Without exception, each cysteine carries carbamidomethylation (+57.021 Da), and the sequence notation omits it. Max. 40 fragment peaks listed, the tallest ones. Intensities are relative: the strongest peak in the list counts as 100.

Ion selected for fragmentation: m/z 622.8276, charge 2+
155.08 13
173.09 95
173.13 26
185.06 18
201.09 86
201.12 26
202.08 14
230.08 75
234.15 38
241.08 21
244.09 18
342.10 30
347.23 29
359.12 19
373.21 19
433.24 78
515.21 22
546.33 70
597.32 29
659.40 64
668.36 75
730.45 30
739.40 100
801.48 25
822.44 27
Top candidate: AEENAAIISAQK
Probability correct: 0.99
Other candidates: none
Calculated mass: 1243.6408 Da; Intensity explained: 52%; Precursor neutral mass: 1243.641 Da; Order taken from the database: A1-E2, E3-N4, S9-K12
Matched peaks: a2 = 173.09 | b2 = 201.09 | y4 = 433.24 | y5 = 546.33 | y6 = 659.40 | y7 = 730.45 | internal IS-28 = 173.13 | internal IS = 201.12 | y8 = 801.48 | b5 = 515.21 | internal EN = 244.09
Another precursor seems to contribute: DNEM(+15.99)AASYISK/2 at m/z 622.78, with b2 = 230.08 | y2 = 234.15 | y3 = 347.23 | b3 = 359.12 | y5 = 597.32 | y6 = 668.36 | y7 = 739.40

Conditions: Experimental condition: organism: Thalassiosira pseudonana; strain: CCMP1335; material: whole cells; treatment: cobalt added (no zinc); time: log phase; medium: EDTA-buffered trace metal seawater medium. Cleavage enzyme: trypsin. Data acquired on Q Exactive.